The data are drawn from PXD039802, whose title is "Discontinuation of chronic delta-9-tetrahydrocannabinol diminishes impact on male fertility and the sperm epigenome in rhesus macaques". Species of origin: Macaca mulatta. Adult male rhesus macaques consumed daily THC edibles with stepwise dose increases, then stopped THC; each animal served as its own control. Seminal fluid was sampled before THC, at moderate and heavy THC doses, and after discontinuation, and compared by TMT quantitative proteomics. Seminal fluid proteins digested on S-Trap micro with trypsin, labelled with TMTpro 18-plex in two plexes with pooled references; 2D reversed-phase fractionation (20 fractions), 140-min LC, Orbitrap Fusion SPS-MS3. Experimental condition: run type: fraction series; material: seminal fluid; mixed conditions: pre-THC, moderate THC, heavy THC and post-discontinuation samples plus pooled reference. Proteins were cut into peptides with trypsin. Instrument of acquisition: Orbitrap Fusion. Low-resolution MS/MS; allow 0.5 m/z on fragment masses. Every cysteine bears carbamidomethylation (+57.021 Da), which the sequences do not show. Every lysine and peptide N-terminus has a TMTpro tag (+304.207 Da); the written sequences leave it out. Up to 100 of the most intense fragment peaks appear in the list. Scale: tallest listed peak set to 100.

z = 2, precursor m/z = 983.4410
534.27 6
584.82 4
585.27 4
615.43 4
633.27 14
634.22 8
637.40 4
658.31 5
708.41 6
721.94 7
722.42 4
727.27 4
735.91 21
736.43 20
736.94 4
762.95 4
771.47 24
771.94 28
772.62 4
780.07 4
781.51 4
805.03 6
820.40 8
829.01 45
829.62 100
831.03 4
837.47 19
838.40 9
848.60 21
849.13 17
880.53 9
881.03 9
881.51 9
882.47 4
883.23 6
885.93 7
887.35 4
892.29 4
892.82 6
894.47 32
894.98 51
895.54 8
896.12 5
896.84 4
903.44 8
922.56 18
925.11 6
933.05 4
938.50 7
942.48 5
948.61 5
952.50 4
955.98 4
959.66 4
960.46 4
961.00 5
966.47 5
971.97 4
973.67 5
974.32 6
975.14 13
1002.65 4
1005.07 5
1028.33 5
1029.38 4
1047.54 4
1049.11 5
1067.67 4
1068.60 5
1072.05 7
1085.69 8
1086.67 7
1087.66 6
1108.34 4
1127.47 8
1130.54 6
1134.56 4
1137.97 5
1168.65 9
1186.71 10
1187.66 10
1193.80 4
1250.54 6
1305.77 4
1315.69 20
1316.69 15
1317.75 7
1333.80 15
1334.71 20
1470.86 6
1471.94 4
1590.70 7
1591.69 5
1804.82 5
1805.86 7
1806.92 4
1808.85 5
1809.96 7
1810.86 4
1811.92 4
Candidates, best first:
  AFNAETFTFHADMC - 0.99
Modifications: only the fixed ones
Chemical formula: C81[13C]7H125N19[15N]2O26S2
Theoretical neutral mass: 1964.8722 Da
Mass error: -2.4 ppm
Cleavage: one end was not made by the enzyme
Labelled peaks: 633.27 -> y5, 637.40 -> b3, 708.41 -> b4, 735.91 -> b10(2+), 771.47 -> b11(2+), 820.40 -> b5-NH3, 829.01 -> b12(2+), 837.47 -> b5, 838.40 -> b5 M+1, 881.51 -> y7, 882.47 -> y7 M+1, 894.47 -> b13(2+), 938.50 -> b6, 1028.33 -> y8, 1029.38 -> y8 M+1, 1067.67 -> b7-H2O, 1068.60 -> b7-NH3, 1085.69 -> b7, 1168.65 -> b8-H2O, 1186.71 -> b8, 1315.69 -> b9-H2O, 1333.80 -> b9, 1470.86 -> b10, 1471.94 -> b10 M+1, 1590.70 -> y13, 1591.69 -> y13 M+1